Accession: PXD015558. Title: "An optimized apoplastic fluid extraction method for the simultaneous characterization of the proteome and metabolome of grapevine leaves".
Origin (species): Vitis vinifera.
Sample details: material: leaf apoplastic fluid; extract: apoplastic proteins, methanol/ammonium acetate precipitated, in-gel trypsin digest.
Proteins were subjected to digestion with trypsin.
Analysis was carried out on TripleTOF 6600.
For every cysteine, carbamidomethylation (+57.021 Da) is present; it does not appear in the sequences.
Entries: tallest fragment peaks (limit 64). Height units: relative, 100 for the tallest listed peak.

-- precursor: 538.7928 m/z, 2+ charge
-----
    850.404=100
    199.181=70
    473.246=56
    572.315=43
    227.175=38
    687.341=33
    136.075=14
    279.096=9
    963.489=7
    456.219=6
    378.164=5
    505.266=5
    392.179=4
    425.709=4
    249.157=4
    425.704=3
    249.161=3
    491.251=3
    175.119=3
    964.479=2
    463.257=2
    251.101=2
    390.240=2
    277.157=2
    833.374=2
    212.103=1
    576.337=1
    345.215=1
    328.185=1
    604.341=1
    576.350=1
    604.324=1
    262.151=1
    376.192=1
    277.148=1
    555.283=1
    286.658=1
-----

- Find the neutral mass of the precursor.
  First m/z − 1.00728, then × 2: 1075.571 Da.

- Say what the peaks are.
  m/z 136.08: imm(Y)
m/z 175.12: y1
m/z 199.18: a2
m/z 212.10: int. PN
m/z 227.18: b2
m/z 249.16: int. LY-CO
m/z 251.10: int. YD-CO
m/z 262.15: y2
m/z 277.16: int. LY
m/z 279.10: int. YD
m/z 286.66: y5++
m/z 376.19: y3
m/z 378.16: int. YDV
m/z 390.24: b3
m/z 392.18: int. LYD
m/z 425.70: y7++
m/z 456.22: y4-NH3
m/z 473.25: y4
m/z 491.25: int. LYDV
m/z 505.27: b4
m/z 555.28: y5-NH3
m/z 572.32: y5
m/z 576.34: a5
m/z 604.34: b5
m/z 687.34: y6
m/z 833.37: y7-NH3
m/z 850.40: y7
m/z 963.49: y8
m/z 964.48: y8 isotope

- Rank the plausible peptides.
    LLYDVPNSR | high

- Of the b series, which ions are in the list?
  b2, b3, b4 and b5.

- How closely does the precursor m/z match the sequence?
  The theoretical m/z is 538.7904, which gives an error of +4.5 ppm.

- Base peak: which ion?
  m/z 850.404 is labelled y7, which refers to the last 7 residues (YDVPNSR), charge 1+.

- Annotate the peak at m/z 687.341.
  m/z 687.341 is y6: the last 6 residues (DVPNSR), charge 1+.